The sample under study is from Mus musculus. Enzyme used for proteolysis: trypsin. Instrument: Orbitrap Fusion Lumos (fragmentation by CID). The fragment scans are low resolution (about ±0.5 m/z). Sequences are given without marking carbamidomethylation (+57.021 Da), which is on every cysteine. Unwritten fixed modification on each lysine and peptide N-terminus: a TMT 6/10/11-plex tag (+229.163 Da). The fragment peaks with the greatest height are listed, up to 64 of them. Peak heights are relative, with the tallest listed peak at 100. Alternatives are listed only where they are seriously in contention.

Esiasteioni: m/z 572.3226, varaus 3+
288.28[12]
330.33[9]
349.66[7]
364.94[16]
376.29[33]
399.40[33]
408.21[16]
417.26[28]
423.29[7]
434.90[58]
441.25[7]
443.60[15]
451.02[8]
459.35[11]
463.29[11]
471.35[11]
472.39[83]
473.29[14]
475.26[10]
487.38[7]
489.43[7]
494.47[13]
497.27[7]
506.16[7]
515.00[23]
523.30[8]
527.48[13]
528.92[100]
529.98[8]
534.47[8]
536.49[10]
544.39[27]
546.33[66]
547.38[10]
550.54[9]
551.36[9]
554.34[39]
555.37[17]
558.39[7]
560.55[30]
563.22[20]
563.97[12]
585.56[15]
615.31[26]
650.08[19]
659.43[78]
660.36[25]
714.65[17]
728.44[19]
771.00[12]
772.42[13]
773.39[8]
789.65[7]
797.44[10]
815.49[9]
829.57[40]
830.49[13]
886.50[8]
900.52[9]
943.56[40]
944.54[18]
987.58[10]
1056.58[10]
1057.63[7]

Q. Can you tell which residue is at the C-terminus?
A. R = arginine.

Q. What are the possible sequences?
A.
1. EQQLSAGIIEELR - 0.99

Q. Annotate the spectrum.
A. 288.28 is y2, 330.33 is y5^2, 417.26 is y3, 434.90 is b6-H2O^2, 451.02 is y8^2, 459.35 is a2, 463.29 is b7-H2O^2, 472.39 is b7^2, 487.38 is b2, 494.47 is y9^2, 528.92 is b8^2, 546.33 is y4, 547.38 is y4 M+1, 585.56 is b9^2, 615.31 is b3 or y11^2, 650.08 is b10^2, 659.43 is y5, 660.36 is y5 M+1, 714.65 is b11^2, 728.44 is b4, 771.00 is b12^2, 772.42 is y6, 773.39 is y6 M+1, 797.44 is b5-H2O, 815.49 is b5, 829.57 is y7, 830.49 is y7 M+1, 886.50 is b6, 900.52 is y8, 943.56 is b7, 944.54 is b7 M+1, 987.58 is y9, 1056.58 is b8, 1057.63 is b8 M+1

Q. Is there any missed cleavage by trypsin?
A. No missed cleavages.

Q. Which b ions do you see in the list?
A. b2, b4, b5, b6, b7, b8, b9, b10, b11 and b12.

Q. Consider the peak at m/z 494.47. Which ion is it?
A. The peak at m/z 494.47 belongs to y9^2, i.e. the last 9 residues (SAGIIEELR), charge 2+.

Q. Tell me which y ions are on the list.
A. y2, y3, y4, y5, y6, y7, y8 and y9.